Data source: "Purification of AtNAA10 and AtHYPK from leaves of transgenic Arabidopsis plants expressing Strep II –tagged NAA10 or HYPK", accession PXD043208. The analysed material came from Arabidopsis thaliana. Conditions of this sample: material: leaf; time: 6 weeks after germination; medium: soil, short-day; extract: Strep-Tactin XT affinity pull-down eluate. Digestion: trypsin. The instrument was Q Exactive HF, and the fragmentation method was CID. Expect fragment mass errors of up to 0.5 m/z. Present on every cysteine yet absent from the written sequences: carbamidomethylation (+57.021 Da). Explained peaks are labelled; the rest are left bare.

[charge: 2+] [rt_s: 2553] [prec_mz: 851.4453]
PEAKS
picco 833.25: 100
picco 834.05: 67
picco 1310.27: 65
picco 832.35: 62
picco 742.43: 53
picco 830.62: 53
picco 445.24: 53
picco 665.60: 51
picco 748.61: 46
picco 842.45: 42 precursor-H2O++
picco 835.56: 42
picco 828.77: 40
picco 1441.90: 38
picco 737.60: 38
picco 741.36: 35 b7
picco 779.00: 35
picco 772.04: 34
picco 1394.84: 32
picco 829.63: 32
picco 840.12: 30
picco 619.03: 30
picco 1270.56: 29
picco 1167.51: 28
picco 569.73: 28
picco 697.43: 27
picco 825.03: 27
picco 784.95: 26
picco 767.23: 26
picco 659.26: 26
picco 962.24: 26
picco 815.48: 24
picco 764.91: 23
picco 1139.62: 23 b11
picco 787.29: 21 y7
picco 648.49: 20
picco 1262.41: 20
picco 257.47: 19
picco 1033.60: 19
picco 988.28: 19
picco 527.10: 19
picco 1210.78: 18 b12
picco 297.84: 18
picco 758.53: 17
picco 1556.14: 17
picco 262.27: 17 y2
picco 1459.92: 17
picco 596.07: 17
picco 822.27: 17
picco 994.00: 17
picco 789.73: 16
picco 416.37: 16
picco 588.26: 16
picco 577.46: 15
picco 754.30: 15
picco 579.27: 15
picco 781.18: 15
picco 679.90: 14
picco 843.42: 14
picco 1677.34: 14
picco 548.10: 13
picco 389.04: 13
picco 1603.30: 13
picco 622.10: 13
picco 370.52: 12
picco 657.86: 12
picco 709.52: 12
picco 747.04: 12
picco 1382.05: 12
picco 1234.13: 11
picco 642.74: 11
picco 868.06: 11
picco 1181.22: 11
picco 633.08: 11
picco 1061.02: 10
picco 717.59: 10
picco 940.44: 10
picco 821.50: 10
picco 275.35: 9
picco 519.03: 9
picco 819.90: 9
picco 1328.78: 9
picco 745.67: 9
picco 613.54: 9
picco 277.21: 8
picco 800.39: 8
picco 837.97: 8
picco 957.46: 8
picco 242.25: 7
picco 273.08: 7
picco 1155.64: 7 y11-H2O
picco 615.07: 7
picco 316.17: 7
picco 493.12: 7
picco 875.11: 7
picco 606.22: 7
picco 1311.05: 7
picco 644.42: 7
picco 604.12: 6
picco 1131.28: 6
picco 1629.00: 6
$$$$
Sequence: TKDIALVSSHSAVMDK
Estimated confidence: 90%
Monoisotopic mass: 1700.8767 Da; Precursor mass error: -0.4 ppm; Bond coverage: 5 of 15; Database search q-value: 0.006; Precursor neutral mass: 1700.876 Da; Stretches of unproven order: T1-V7, H10-S11, V13-M14, D15-K16